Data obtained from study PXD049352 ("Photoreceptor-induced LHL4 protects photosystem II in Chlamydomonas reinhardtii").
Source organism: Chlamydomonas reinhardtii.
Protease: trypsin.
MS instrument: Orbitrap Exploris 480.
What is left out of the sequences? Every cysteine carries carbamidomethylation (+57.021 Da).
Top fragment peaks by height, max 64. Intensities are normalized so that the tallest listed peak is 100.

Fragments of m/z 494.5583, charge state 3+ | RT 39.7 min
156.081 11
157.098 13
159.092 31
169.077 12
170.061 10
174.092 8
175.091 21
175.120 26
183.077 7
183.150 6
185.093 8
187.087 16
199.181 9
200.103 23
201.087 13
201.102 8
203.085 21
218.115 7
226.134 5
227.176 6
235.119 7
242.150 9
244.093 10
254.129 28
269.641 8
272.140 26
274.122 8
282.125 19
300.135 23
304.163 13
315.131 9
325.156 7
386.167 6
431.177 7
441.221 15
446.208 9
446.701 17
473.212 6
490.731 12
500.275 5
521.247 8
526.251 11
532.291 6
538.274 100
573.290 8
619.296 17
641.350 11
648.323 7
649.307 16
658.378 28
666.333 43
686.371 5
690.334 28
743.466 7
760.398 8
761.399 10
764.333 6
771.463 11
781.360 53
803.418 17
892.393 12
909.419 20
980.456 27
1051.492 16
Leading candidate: (ac)-AWMAAQDQPHER
Confidence in the match: 85%
Mods: acetylation on the N-terminus
Calculated monoisotopic mass: 1480.6517 Da
Cleavages seen: 10 of 11
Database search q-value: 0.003
Protein: Photosystem II D2 protein (psbD, P06007)
Protein positions: 327-338
Organism: Chlamydomonas reinhardtii
Neutral mass: 1480.653 Da
Assigned peaks:
159.092 → immonium W
175.091 → internal MA-CO
175.120 → y1
200.103 → internal AQ
203.085 → internal MA
235.119 → internal PH
244.093 → internal QD
269.641 → y4++
272.140 → a2
274.122 → internal MAA
282.125 → b2-H2O
300.135 → b2
304.163 → y2
315.131 → internal AQD
325.156 → y5-NH3++
386.167 → internal AAQD
431.177 → b3
441.221 → y3
446.208 → y7-H2O++
446.701 → y7-NH3++
490.731 → y8++
521.247 → y4-NH3
526.251 → y9++
538.274 → y4
648.323 → y5-H2O
649.307 → y5-NH3
666.333 → y5
764.333 → y6-NH3
781.360 → y6
892.393 → y7-NH3
909.419 → y7
980.456 → y8
1051.492 → y9